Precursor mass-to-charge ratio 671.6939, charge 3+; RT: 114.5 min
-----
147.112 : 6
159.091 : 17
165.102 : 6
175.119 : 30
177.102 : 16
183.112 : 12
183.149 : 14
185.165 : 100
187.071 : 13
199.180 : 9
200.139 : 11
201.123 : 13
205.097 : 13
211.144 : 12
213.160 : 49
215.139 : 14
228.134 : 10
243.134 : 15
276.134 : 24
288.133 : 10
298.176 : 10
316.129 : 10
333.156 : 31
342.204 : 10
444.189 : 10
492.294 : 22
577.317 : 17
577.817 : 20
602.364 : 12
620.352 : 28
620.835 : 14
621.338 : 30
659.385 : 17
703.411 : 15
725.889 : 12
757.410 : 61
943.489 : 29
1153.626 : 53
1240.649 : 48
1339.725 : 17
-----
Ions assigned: 175.119 [y1+ +R], 492.294 [y4+ +GFI], 620.352 [y5+ +Q], 757.410 [y6+ +H], 943.489 [y7+ +W], 1153.626 [y9+ +PL], 577.317 [y9++], 1240.649 [y10+ +S], 620.835 [y10++], 1339.725 [y11+ +V], 213.160 [b2+ +VL], 342.204 [b3+ +E], 725.889 [y12-NH3++], 185.165 [a2+], 177.102 [int. GF-CO], 183.149 [int. PL-CO], 187.071 [int. EG], 200.139 [int. QV-CO], 205.097 [int. GF], 211.144 [int. PL], 215.139 [int. LE-CO], 228.134 [int. QV], 243.134 [int. LE], 276.134 [int. FQ], 298.176 [int. SPL], 333.156 [int. GFQ], 159.091 [imm(W)], 577.817 [y9++ iso1]
Candidate peptides:
1) VLEGFQVSPLWHQGFIR (firm, 99%)
Molecular formula: C96H141N25O23
Share of listed intensity explained: 82%
Bond coverage: 10 of 16
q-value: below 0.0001
Observed mass: 2012.060 Da
Residues whose order the peaks leave open: V1-L2, G4-Q6, P9-L10, G14-I16

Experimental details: Organism(s): Glycine max. Recorded for this sample: material: leaf; setting: growth chamber, vermiculite; time: 28 days after planting. Digested with trypsin. Instrument of acquisition: Q Exactive HF.